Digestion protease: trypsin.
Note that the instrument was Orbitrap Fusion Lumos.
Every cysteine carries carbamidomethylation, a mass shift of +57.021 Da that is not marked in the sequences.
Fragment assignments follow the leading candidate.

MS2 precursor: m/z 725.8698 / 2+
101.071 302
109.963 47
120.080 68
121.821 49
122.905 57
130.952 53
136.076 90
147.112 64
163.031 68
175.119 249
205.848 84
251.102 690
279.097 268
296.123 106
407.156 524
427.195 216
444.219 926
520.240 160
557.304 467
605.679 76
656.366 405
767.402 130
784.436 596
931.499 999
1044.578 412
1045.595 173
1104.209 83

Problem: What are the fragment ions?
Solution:
immonium Q: 101.071
immonium F: 120.080
immonium Y: 136.076
y1: 175.119
a2: 251.102
b2: 279.097
b3: 407.156
y4-NH3: 427.195
y4: 444.219
b4: 520.240
y5: 557.304
y6: 656.366
y7-NH3: 767.402
y7: 784.436
y8: 931.499
y9: 1044.578

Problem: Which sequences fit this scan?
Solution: DYQLFQVLPGDR
Certainty: confident, 99%
Other contenders: none found

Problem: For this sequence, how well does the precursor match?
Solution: The theoretical m/z is 725.8699, which gives an error of -0.1 ppm.

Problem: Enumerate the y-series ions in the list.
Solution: y1, y4, y5, y6, y7, y8 and y9.

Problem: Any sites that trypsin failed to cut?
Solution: Missed cleavages: none.